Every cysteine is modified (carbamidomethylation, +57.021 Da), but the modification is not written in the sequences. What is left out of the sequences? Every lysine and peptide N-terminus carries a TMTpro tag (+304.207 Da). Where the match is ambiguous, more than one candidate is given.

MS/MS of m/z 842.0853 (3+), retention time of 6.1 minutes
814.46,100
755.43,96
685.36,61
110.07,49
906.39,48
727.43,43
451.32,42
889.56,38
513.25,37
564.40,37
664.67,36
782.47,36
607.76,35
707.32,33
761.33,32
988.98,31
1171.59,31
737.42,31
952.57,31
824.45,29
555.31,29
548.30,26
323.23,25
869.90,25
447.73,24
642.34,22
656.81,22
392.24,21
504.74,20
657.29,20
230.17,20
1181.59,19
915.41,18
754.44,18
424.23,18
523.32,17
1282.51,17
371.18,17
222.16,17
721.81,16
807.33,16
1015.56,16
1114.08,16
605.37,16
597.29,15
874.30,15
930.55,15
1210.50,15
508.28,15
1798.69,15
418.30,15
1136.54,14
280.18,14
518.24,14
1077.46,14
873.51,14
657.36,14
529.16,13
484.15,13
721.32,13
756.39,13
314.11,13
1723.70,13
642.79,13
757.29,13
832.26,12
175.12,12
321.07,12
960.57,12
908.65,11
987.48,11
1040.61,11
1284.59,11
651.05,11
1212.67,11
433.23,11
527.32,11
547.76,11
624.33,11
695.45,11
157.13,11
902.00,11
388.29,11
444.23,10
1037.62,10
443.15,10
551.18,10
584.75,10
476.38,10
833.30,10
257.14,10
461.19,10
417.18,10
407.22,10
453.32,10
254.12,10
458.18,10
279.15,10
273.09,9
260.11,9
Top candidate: QDHAHCCVEMGLSMIK
Est. probability: 0.99
Molecular formula: C93[13C]14H176N26[15N]4O31S4
Theoretical neutral mass: 2523.2352 Da
Precursor error: -0.4 ppm
Neutral mass: 2523.234 Da
Order not fixed by the main ion series: Q1-D2, H5-V8, G11-L12
Ion assignments: 685.36 b(3), 110.07 Imm-H, 906.39 b(13)-18^2, 451.32 y(1), 564.40 y(2), 782.47 y(4), 988.98 y(14)^2, 952.57 y(6), 548.30 b(2), 915.41 b(13)^2, 518.24 b(6)-18^2, 657.36 a(3), 529.16 AHCC internal, 721.32 b(9)^2, 756.39 b(4), 1212.67 y(8), 695.45 y(3), 461.19 DHAH internal, 417.18 VEMG internal

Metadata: Sample species: Homo sapiens. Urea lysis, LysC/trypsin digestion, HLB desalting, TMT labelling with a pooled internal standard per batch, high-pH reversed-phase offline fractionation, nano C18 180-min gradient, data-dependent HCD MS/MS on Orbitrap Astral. Sample conditions: run type: fraction series; material: spinal cord tissue; extract: high-pH reversed-phase peptide fraction; fraction: 86. Protease used: trypsin. The spectra come from Orbitrap Astral, and fragmentation was by HCD.